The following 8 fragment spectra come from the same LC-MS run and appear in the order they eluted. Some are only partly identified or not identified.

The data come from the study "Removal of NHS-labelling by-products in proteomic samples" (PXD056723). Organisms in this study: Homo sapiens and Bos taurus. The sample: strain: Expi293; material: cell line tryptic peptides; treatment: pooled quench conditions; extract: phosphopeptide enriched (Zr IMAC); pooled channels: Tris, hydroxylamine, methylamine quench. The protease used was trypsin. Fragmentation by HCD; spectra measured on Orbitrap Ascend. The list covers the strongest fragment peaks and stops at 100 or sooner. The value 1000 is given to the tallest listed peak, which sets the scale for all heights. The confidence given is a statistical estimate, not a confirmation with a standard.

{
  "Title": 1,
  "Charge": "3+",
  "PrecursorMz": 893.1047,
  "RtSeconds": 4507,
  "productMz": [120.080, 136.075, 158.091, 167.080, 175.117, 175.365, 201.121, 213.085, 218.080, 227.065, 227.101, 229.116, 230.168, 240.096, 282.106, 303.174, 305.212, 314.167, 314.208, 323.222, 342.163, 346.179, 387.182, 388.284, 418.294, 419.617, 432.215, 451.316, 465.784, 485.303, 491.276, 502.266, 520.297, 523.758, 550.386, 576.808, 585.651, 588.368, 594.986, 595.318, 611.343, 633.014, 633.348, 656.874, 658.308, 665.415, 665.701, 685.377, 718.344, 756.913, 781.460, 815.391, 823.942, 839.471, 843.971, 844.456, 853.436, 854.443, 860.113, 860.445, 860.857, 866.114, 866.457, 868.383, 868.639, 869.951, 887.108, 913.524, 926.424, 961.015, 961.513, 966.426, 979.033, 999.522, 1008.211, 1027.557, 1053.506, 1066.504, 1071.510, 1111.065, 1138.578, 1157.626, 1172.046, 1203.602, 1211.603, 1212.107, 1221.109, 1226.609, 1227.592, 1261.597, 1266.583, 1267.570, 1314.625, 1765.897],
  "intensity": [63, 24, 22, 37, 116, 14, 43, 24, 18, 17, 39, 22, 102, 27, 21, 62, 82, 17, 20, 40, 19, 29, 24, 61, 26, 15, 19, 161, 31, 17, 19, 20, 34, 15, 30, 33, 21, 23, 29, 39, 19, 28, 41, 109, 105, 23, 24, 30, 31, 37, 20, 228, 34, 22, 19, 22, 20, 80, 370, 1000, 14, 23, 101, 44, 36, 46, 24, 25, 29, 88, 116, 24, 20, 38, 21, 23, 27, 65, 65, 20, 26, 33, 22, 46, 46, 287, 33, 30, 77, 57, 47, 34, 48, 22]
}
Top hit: [+42.0106]-ADLDS[+79.9663]PPK[+304.2071]LSGVQQPSEGVGGGR
Confidence in the match: almost certain
Next best: n/a
Precursor error: -5.9 ppm | Bond coverage: 12 of 22 | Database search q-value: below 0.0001 | Source protein: Conserved oligomeric Golgi complex subunit 4 (COG4, Q9H9E3) | Precursor neutral mass: 2676.292 Da
Assignments: 860.445 (precursor-H3PO4(3+)), 815.391 (y9), 175.117 (y1), 305.212 (tag ion), 1227.592 (y13), 1071.510 (y11), 1314.625 (y14), 633.348 (b9-H3PO4(2+)), 576.808 (b8-H3PO4(2+)), 718.344 (y8), 346.179 (y4), 926.424 (y10-NH3), 1053.506 (y11-H2O), 887.108 (precursor-H2O(3+)), 1027.557 (y18(2+)), 158.091 (y1-NH3), 502.266 (y6), 1111.065 (y19(2+)), 979.033 (y17(2+)), 342.163 (b3), 314.167 (a3)

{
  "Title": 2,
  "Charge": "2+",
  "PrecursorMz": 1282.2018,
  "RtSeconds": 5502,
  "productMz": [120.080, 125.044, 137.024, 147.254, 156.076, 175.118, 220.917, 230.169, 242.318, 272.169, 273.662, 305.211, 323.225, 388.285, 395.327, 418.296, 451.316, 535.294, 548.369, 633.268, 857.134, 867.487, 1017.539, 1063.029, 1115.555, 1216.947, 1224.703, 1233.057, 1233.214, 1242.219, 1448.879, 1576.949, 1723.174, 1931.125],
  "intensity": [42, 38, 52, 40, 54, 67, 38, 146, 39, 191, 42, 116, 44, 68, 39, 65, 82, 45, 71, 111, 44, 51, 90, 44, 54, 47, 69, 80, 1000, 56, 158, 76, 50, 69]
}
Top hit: [+304.2071]-ILQEK[+304.2071]LDQPVSAPPS[+79.9663]PR
Confidence in the match: highly likely
Next best: n/a
Precursor error: -6.9 ppm | Bond coverage: 6 of 16 | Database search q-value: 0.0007 | Precursor neutral mass: 2562.389 Da
Assignments: 1233.214 (precursor-H3PO4(2+)), 272.169 (y2), 1448.879 (b7), 305.211 (tag ion), 633.268 (y5), 1017.539 (y10-H3PO4), 1576.949 (b8), 1931.125 (b12), 175.118 (y1), 418.296 (b1), 535.294 (y5-H3PO4)

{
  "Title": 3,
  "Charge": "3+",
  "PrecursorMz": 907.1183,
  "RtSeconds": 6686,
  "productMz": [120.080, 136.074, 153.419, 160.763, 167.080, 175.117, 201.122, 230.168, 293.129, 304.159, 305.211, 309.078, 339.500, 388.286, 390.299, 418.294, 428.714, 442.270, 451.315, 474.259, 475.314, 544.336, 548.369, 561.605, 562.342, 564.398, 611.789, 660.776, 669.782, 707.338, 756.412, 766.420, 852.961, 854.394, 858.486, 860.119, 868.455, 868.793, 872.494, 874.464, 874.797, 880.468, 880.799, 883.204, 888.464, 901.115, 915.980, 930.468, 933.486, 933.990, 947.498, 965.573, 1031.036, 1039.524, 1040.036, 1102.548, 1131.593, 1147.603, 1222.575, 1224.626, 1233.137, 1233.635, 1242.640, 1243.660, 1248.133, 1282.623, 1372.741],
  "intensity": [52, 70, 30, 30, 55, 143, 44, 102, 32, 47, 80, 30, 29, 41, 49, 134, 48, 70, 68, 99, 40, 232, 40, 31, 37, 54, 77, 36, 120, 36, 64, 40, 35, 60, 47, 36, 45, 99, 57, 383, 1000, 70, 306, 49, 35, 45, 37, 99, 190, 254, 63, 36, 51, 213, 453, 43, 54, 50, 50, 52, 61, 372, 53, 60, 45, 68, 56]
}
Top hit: [+304.2071]-LGS[+79.9663]PDYGNSALLSLPGYRPTTR
Confidence in the match: highly likely
Next best: n/a
Precursor error: -13.7 ppm | Bond coverage: 10 of 21 | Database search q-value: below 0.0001 | Source protein: Nuclear mitotic apparatus protein 1 (NUMA1, Q14980) | Precursor neutral mass: 2718.333 Da
Assignments: 874.797 (precursor-H3PO4(3+) isotope), 874.464 (precursor-H3PO4(3+)), 933.990 (y17(2+) isotope), 544.336 (b3-H3PO4), 1039.524 (y19(2+)), 933.486 (y17(2+)), 175.117 (y1), 418.294 (b1), 474.259 (y4), 930.468 (y8-NH3), 305.211 (tag ion), 136.074 (Y immonium), 756.412 (b5-H3PO4), 947.498 (y8), 854.394 (b5), 1243.660 (y11-NH3), 1147.603 (y10), 1222.575 (b20(2+)), 390.299 (a1), 901.115 (precursor-H2O(3+)), 1102.548 (y21-H3PO4(2+)), 766.420 (y14(2+)), 475.314 (b2)

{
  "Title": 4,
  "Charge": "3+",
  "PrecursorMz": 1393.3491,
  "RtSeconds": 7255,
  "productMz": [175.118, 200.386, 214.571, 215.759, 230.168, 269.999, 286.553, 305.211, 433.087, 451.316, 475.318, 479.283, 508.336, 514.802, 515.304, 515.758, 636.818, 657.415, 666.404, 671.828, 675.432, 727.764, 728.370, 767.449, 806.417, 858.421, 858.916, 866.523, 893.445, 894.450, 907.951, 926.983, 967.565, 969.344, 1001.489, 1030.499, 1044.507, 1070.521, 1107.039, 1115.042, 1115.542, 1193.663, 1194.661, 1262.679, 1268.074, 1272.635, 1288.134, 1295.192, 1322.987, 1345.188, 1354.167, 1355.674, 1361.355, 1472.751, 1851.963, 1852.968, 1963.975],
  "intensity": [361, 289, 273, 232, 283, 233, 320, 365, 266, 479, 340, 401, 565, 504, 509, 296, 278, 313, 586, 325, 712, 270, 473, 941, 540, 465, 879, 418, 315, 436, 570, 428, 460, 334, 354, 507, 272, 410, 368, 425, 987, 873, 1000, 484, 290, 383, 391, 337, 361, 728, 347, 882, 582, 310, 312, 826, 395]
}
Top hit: [+304.2071]-GISEDSHLESLQDVGQSAAPTFMIS[+79.9663]PETVTGTGK[+304.2071]
Confidence in the match: almost certain
Next best: n/a
Precursor error: -4.0 ppm | Bond coverage: 16 of 33 | Source protein: Microtubule-associated protein 4 (MAP4, P27816) | Precursor neutral mass: 4177.025 Da
Assignments: 1194.661 (y9 isotope), 1115.542 (b19(2+) isotope), 767.449 (y5), 858.916 (b13(2+) isotope), 1193.663 (y9), 666.404 (y4), 907.951 (b14(2+)), 508.336 (y2), 806.417 (b5), 1030.499 (b7), 1262.679 (y10-H3PO4), 451.316 (y1), 728.370 (y11-H2O(2+)), 858.421 (b13(2+)), 967.565 (y7), 1115.042 (b19(2+)), 866.523 (y6), 1070.521 (b18-H2O(2+)), 1272.635 (b9), 305.211 (tag ion), 475.318 (b2), 671.828 (y10-H2O(2+)), 893.445 (b6), 1851.963 (y15-H3PO4), 1472.751 (b11), 515.758 (b7(2+)), 636.818 (b9(2+))

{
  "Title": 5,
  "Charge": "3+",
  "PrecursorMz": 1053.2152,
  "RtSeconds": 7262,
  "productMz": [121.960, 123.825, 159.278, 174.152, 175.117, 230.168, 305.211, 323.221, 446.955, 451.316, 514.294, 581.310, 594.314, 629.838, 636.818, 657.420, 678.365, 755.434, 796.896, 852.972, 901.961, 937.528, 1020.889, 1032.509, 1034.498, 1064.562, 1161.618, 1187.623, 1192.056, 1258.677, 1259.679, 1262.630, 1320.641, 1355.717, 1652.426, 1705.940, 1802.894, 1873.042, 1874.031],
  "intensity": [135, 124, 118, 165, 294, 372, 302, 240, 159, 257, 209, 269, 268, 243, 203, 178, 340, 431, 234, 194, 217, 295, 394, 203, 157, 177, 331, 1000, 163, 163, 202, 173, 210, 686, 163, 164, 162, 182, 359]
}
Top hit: [+304.2071]-SLNERAET[+79.9663]PPLPIPPPPPDIQPLER
Confidence in the match: about even
Next best: [+304.2071]-S[+79.9663]LNERAETPPLPIPPPPPDIQPLER (less likely)
Source protein: Homeobox and leucine zipper protein Homez (HOMEZ, Q8IX15) | Precursor neutral mass: 3156.624 Da
Assignments for the first candidate: 1187.623 (b8-H3PO4), 1355.717 (y12), 755.434 (y6), 1874.031 (y17 isotope), 678.365 (y12(2+)), 1161.618 (y10), 305.211 (tag ion), 175.117 (y1), 581.310 (y10(2+)), 594.314 (b8-H3PO4(2+)), 629.838 (y11(2+)), 796.896 (b11(2+)), 901.961 (b13(2+)), 514.294 (y4), 1259.679 (y11 isotope), 852.972 (b13-H3PO4(2+)), 1873.042 (y17), 1064.562 (y9), 1258.677 (y11)

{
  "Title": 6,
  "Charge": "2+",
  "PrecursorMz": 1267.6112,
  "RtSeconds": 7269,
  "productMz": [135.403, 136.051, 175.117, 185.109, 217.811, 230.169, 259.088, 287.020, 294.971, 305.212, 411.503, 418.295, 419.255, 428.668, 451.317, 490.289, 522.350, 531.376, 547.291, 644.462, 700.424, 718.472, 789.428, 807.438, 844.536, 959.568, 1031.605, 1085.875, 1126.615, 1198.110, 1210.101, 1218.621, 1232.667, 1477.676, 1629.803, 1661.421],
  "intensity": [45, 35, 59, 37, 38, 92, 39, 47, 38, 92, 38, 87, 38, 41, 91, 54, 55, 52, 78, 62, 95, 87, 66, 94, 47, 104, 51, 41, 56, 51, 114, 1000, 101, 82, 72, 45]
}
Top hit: [+304.2071]-LLLAEDS[+79.9663]EEEVDFLSERR
Confidence in the match: highly likely
Next best: n/a
Precursor error: -7.7 ppm | Bond coverage: 8 of 17 | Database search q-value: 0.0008 | Source protein: Mediator of DNA damage checkpoint protein 1 (MDC1, Q14676) | Precursor neutral mass: 2533.208 Da
Assignments: 1218.621 (precursor-H3PO4(2+)), 959.568 (b6), 807.438 (y6), 305.212 (tag ion), 418.295 (b1), 1477.676 (y12-H3PO4), 547.291 (y4), 1629.803 (b12-H3PO4), 789.428 (y6-H2O), 644.462 (b3), 175.117 (y1), 531.376 (b2), 844.536 (b5), 259.088 (internal EE)

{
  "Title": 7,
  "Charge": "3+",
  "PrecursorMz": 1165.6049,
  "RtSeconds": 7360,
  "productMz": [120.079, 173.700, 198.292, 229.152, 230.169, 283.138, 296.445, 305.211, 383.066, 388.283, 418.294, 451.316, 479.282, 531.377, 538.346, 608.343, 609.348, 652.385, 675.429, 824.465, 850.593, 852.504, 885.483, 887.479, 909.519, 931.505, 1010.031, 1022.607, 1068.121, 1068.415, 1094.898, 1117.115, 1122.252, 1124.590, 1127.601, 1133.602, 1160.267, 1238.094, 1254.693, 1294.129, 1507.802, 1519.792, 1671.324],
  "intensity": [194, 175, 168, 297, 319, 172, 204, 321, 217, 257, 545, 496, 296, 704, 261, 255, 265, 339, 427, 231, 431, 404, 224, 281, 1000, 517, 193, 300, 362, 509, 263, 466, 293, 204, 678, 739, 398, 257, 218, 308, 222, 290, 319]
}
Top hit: [+304.2071]-LK[+304.2071]PFFEGMSQSSS[+79.9663]QTEIGSLNSK[+304.2071]
Confidence in the match: less likely
Next best: [+304.2071]-LK[+304.2071]PFFEGMSQSS[+79.9663]SQTEIGSLNSK[+304.2071] (less likely); [+304.2071]-LK[+304.2071]PFFEGMSQSSSQT[+79.9663]EIGSLNSK[+304.2071] (less likely); [+304.2071]-LK[+304.2071]PFFEGMSQS[+79.9663]SSQTEIGSLNSK[+304.2071] (less likely)
Precursor neutral mass: 3493.793 Da
Assignments for the first candidate: 909.519 (y6), 418.294 (b1), 451.316 (y1), 850.593 (b2), 852.504 (y5), 652.385 (y3), 305.211 (tag ion), 1022.607 (y7), 887.479 (b10(2+)), 538.346 (y2), 120.079 (F immonium)

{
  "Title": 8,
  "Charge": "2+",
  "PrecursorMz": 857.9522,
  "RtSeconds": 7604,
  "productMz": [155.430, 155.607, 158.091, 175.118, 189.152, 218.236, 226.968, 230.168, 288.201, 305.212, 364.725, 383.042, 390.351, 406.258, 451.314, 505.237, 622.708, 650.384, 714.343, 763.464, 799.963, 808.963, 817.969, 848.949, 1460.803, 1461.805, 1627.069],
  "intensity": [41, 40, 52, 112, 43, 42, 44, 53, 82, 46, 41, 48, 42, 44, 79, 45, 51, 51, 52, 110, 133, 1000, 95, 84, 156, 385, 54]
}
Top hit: [+304.2071]-TLMLPLTEGS[+79.9663]LR
Confidence in the match: more likely than not
Next best: [+304.2071]-TLMLPLT[+79.9663]EGSLR (less likely)
Precursor neutral mass: 1713.890 Da
Assignments for the first candidate: 808.963 (precursor-H3PO4(2+)), 175.118 (y1), 763.464 (b4), 848.949 (precursor-H2O(2+)), 288.201 (y2), 158.091 (y1-NH3), 650.384 (b3), 305.212 (tag ion), 406.258 (b1)